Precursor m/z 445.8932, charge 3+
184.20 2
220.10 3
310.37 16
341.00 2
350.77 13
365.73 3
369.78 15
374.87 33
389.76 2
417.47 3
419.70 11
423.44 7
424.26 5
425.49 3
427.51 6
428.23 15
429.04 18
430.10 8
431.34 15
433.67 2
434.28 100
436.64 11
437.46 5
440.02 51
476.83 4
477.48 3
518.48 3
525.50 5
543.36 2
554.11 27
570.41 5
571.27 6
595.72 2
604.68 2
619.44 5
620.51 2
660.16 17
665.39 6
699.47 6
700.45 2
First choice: QTGPGFETTNKR [firm]
Monoisotopic mass: 1334.6579 Da; Mass error: -0.1 ppm; Bond coverage: 6 of 11; Observed mass: 1334.658 Da
Annotation: 518.48 = y4, 619.44 = y5, 310.37 = y5^2, 374.87 = y6^2, 476.83 = y8^2, 525.50 = y9^2, 554.11 = y10^2, 369.78 = y10^3, 440.02 = prec-H2O^3, 620.51 = y5+i

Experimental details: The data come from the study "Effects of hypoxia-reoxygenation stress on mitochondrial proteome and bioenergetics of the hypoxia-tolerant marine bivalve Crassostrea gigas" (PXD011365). The sample analysed here came from Magallana gigas. The sample: material: gill mitochondria. Proteins were proteolysed with trypsin. The experiment used CID for fragmentation. Fragment m/z values are accurate only to about 0.5.